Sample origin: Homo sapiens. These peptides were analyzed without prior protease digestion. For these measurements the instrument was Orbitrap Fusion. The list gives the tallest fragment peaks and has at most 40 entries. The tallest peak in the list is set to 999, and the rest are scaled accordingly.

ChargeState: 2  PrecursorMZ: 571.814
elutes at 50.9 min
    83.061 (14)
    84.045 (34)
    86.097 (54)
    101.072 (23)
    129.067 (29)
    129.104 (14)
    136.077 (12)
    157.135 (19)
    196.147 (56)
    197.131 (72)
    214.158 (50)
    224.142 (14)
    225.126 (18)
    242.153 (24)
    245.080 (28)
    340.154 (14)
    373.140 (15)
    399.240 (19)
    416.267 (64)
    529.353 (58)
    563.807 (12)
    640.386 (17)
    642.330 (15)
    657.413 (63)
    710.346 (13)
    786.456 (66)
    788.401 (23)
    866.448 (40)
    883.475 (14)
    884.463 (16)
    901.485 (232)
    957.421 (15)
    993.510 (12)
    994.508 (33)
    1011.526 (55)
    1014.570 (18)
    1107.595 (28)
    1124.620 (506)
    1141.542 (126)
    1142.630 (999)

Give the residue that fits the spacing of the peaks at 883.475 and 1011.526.
The distance between the peaks is 128.051, which fits the residue mass of glutamine (Q), 128.059.

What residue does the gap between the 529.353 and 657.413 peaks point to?
The difference is 128.060, which corresponds to glutamine (Q), residue mass 128.059.

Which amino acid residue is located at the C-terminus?
L/I = leucine or isoleucine.

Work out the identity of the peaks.
y3 416.267; y4 529.353; y5 657.413; y6 786.456; y7 901.485; y8 1014.570; b2 242.153; b7 883.475; b8 1011.526; y3-NH3 399.240; y5-NH3 640.386; y7-NH3 884.463; b2-H2O 224.142; b2-NH3 225.126; b3-NH3 340.154; b6-NH3 710.346; b7-NH3 866.448; b8-NH3 994.508; a1 101.072; a2 214.158; p 1142.630; internal DEQ 373.140; E-H2O immonium 84.045; L/I immonium 86.097

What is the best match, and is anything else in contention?
QIDEQLRQI 0.99

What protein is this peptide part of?
RNA-binding protein FXR1 (FXR1, P51114), residues 370 to 378; the same sequence is also encoded elsewhere (other genes: 2).

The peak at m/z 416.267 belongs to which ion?
m/z: 416.267 | Ion: y3 | Description: the last 3 residues (RQI), charge 1+

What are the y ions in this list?
y3, y4, y5, y6, y7 and y8.